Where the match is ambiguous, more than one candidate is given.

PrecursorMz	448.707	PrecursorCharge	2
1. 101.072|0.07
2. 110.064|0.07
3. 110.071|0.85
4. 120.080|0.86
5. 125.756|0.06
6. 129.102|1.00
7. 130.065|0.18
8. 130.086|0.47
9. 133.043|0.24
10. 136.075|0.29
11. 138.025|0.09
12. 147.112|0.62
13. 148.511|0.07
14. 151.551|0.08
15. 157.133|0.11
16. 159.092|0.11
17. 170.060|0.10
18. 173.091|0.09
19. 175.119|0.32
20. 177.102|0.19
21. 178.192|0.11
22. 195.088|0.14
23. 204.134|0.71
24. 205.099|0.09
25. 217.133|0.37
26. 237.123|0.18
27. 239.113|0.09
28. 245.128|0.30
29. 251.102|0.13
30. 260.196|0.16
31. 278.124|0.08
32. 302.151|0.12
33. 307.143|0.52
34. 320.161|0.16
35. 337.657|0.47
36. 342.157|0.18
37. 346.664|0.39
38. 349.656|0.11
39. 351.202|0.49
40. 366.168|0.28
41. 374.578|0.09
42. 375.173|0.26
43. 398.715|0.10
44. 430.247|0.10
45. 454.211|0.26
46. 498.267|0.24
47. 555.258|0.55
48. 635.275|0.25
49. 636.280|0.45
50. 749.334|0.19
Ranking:
#1 FGHTFC(cam)K	99%
Modifications: carbamidomethylation on C6
Chemical formula: C41H57N11O10S
Monoisotopic mass: 895.4011 Da
Matched intensity: 57%
Bonds covered: 6 of 6
Organism: Homo sapiens
Measured neutral mass: 895.399 Da
Order taken from the database: none
Fragment matches:
H immonium 110.071
F immonium 120.080
y(1)-H2O+ 129.102
y(1)-NH3+ 130.086
C(cam) immonium 133.043
y(1)+ 147.112
a(2)+ 177.102
internal-GH 195.088
b(2)+ 205.099
internal-HT 239.113
y(2)+ 307.143
y(5)-H2O++ 337.657
b(3)+ 342.157
y(5)++ 346.664
y(6)-H2O++ 366.168
y(6)++ 375.173
y(3)+ 454.211
y(4)+ 555.258
y(6)+ 749.334

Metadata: The sample derives from Homo sapiens. The sample: material: retinal pigment epithelium, organelle-enriched fraction; clinical group: no AMD (Minnesota Grading System stage 1). Peptides were produced with trypsin as the protease. The instrument was Orbitrap Fusion Lumos.